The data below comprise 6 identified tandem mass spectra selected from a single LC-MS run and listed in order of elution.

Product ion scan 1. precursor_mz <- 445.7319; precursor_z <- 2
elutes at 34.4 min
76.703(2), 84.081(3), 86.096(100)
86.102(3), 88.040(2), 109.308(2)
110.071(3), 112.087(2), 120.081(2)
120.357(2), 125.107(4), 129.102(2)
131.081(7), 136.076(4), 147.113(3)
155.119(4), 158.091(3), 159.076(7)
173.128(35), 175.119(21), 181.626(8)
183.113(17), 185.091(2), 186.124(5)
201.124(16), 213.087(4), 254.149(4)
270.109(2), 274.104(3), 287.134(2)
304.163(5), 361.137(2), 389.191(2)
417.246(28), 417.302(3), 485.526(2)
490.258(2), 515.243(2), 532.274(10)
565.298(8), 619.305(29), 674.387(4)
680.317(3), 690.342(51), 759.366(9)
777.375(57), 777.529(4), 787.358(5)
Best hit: LSASDIER
Probability correct: 99%
Alternatives: -
Calculated monoisotopic mass: 889.4505 Da
Share of listed intensity explained: 83%
Bonds covered: 7 of 7
Fragment matches: 175.119 y1 | 304.163 y2 | 417.246 y3 | 532.274 y4 | 619.305 y5 | 690.342 y6 | 777.375 y7 | 389.191 y7++ | 201.124 b2 | 158.091 y1-NH3 | 287.134 y2-NH3 | 515.243 y4-NH3 | 759.366 y7-H2O | 183.113 b2-H2O | 254.149 b3-H2O | 173.128 a2 | 131.081 int SA-CO | 159.076 int SA | 274.104 int ASD | 361.137 int SASD | 86.096 imm. L/I | 88.040 imm. D | 112.087 imm. R-NH3

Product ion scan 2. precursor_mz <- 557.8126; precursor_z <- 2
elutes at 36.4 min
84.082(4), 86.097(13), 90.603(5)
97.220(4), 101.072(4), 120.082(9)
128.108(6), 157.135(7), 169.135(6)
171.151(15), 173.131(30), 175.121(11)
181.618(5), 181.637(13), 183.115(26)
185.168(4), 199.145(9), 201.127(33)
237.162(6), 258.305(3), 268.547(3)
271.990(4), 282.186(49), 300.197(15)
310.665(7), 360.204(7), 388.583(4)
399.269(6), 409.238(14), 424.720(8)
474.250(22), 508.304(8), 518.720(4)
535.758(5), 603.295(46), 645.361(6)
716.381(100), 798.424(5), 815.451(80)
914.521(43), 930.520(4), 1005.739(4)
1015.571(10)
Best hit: VTVVLENGQR
Probability correct: 99%
Alternatives: -
Calculated monoisotopic mass: 1113.6142 Da
Share of listed intensity explained: 75%
Bonds covered: 8 of 9
Fragment matches: 175.121 y1 | 360.204 y3 | 474.250 y4 | 603.295 y5 | 716.381 y6 | 815.451 y7 | 914.521 y8 | 1015.571 y9 | 201.127 b2 | 300.197 b3 | 399.269 b4 | 798.424 y7-NH3 | 183.115 b2-H2O | 282.186 b3-H2O | 173.131 a2 | 86.097 imm. L/I | 101.072 imm. Q

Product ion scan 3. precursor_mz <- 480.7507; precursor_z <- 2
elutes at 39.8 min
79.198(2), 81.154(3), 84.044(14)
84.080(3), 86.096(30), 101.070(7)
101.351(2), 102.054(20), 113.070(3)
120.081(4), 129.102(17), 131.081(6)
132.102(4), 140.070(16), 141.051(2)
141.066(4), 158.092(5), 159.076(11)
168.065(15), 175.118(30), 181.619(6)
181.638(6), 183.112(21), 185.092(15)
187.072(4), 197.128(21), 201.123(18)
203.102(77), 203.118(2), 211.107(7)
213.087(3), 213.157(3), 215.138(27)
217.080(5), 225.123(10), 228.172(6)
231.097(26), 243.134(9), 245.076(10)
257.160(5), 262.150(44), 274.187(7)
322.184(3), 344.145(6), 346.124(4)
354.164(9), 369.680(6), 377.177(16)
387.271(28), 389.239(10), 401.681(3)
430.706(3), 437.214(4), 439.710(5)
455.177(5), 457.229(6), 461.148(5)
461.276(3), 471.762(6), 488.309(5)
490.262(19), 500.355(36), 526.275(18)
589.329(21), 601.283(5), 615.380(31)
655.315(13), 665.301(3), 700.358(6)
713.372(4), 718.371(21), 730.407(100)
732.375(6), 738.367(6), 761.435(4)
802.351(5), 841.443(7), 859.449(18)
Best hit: TEDDILVR
Probability correct: 99%
Alternatives: -
Calculated monoisotopic mass: 959.4924 Da
Share of listed intensity explained: 49%
Bonds covered: 7 of 7
Fragment matches: 175.118 y1 | 274.187 y2 | 387.271 y3 | 500.355 y4 | 615.380 y5 | 730.407 y6 | 859.449 y7 | 231.097 b2 | 346.124 b3 | 461.148 b4 | 158.092 y1-NH3 | 257.160 y2-NH3 | 841.443 y7-H2O | 213.087 b2-H2O | 203.102 a2 | 213.157 int LV | 217.080 int ED-CO | 245.076 int ED | 344.145 int DDI | 457.229 int DDIL | 84.044 imm. E-H2O | 86.096 imm. L/I | 102.054 imm. E

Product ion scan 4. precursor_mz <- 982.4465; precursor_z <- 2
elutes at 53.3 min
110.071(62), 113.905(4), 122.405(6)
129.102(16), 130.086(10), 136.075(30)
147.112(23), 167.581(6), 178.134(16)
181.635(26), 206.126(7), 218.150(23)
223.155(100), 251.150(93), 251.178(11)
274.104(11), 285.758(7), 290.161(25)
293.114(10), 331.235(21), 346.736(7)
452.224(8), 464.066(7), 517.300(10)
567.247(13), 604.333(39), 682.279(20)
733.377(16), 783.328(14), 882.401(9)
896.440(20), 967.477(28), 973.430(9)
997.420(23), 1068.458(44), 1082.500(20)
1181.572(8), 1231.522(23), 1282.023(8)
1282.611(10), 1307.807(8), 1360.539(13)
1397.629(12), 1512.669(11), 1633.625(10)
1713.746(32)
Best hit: HLGGSDDTVDAYESGELAK
Probability correct: 99%
Alternatives: -
Calculated monoisotopic mass: 1962.8807 Da
Share of listed intensity explained: 85%
Bonds covered: 14 of 18
Fragment matches: 147.112 y1 | 218.150 y2 | 331.235 y3 | 517.300 y5 | 604.333 y6 | 733.377 y7 | 896.440 y8 | 967.477 y9 | 1082.500 y10 | 1181.572 y11 | 1282.611 y12 | 1397.629 y13 | 1512.669 y14 | 1713.746 y17 | 251.150 b2 | 452.224 b5 | 567.247 b6 | 682.279 b7 | 783.328 b8 | 882.401 b9 | 997.420 b10 | 1068.458 b11 | 1231.522 b12 | 129.102 y1-H2O | 130.086 y1-NH3 | 290.161 b3-H2O | 223.155 a2 | 973.430 p-H2O++ | 274.104 int ESG | 293.114 int YE | 110.071 imm. H | 136.075 imm. Y

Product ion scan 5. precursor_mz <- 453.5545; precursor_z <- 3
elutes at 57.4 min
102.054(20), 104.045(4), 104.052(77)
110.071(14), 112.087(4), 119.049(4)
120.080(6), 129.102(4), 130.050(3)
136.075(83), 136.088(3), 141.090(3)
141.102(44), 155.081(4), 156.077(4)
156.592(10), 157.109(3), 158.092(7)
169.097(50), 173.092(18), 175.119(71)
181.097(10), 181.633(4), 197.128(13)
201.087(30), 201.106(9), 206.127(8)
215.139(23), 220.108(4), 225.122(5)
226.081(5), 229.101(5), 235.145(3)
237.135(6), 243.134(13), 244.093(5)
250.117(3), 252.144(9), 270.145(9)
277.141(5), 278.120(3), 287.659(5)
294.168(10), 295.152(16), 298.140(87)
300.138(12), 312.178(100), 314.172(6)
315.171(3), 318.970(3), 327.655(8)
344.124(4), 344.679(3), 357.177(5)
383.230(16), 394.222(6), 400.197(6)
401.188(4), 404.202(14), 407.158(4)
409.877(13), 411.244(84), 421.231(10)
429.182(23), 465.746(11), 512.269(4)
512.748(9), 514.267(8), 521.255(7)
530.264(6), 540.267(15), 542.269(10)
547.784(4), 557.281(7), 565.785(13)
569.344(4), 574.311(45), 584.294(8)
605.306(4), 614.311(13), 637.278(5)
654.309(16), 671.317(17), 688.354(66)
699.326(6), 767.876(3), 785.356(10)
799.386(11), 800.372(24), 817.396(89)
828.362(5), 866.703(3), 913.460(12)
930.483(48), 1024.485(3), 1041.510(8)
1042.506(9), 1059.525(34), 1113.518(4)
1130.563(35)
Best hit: MPAEIENYVHR
Probability correct: 99%
Alternatives: -
Calculated monoisotopic mass: 1357.6449 Da
Share of listed intensity explained: 87%
Bonds covered: 10 of 10
Fragment matches: 175.119 y1 | 312.178 y2 | 156.592 y2++ | 411.244 y3 | 206.127 y3++ | 574.311 y4 | 287.659 y4++ | 688.354 y5 | 344.679 y5++ | 817.396 y6 | 930.483 y7 | 465.746 y7++ | 1059.525 y8 | 530.264 y8++ | 1130.563 y9 | 565.785 y9++ | 614.311 y10++ | 409.877 y10+++ | 229.101 b2 | 300.138 b3 | 429.182 b4 | 542.269 b5 | 671.317 b6 | 785.356 b7 | 157.109 y1-H2O | 158.092 y1-NH3 | 294.168 y2-H2O | 295.152 y2-NH3 | 394.222 y3-NH3 | 557.281 y4-NH3 | 799.386 y6-H2O | 800.372 y6-NH3 | 400.197 y6-H2O++ | 913.460 y7-NH3 | 1041.510 y8-H2O | 1042.506 y8-NH3 | 521.255 y8-H2O++ | 605.306 y10-H2O++ | 201.106 a2 | 401.188 a4 | 514.267 a5 | 141.102 int PA-CO | 169.097 int PA | 173.092 int AE-CO | 201.087 int AE | 215.139 int EI-CO | 225.122 int EI-H2O | 226.081 int EN-H2O | 237.135 int VH | 243.134 int EI | 244.093 int EN | 298.140 int PAE | 314.172 int AEI | 357.177 int IEN | 407.158 int ENY | 540.267 int PAEIE | 654.309 int PAEIEN | 102.054 imm. E | 104.052 imm. M | 110.071 imm. H | 112.087 imm. R-NH3 | 136.075 imm. Y

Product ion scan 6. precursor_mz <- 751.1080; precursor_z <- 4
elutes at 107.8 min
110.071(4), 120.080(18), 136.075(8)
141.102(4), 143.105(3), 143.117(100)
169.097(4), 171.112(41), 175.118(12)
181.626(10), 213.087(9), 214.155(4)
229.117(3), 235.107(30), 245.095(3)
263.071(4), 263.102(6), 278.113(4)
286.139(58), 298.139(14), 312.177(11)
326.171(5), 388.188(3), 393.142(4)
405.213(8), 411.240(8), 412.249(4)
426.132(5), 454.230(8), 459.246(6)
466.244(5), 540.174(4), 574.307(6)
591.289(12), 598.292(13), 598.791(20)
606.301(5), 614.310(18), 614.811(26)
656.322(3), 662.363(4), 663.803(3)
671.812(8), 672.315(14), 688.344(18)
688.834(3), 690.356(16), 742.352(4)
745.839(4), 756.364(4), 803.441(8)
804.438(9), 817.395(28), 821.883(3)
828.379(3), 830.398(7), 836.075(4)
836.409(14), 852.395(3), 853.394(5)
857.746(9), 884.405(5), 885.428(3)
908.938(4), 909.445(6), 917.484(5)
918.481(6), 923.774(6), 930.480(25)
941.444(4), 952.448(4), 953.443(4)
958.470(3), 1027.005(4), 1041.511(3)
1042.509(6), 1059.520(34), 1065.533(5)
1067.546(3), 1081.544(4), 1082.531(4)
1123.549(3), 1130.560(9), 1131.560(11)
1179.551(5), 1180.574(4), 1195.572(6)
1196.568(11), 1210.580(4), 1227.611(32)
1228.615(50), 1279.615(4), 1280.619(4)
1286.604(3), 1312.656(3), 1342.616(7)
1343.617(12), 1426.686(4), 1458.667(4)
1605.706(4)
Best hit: GLDFPDIQHVINYDM(+15.99)PAEIENYVHR
Probability correct: 98%
Alternatives: -
Calculated monoisotopic mass: 3000.4076 Da
Share of listed intensity explained: 62%
Bonds covered: 12 of 24
Fragment matches: 175.118 y1 | 312.177 y2 | 411.240 y3 | 574.307 y4 | 688.344 y5 | 817.395 y6 | 930.480 y7 | 1059.520 y8 | 1130.560 y9 | 1227.611 y10 | 614.310 y10++ | 171.112 b2 | 286.139 b3 | 1041.511 y8-H2O | 1042.509 y8-NH3 | 1210.580 y10-NH3 | 143.117 a2 | 141.102 int PA-CO | 169.097 int PA | 213.087 int PD | 229.117 int LD | 235.107 int DF-CO | 245.095 int M(+15.99)P | 263.071 int DM(+15.99) | 263.102 int DF | 278.113 int NY | 298.139 int PAE | 326.171 int PDI | 393.142 int NYD | 426.132 int YDM(+15.99) | 454.230 int PDIQ | 540.174 int NYDM(+15.99) | 591.289 int PDIQH | 690.356 int PDIQHV | 110.071 imm. H | 120.080 imm. F | 136.075 imm. Y | 614.811 y10++ isotope | 1131.560 y9 isotope

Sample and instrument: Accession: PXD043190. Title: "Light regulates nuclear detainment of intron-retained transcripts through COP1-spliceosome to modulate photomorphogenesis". The analysed material came from Arabidopsis thaliana. Proteolysis was carried out with trypsin. Measured on Orbitrap Fusion (HCD).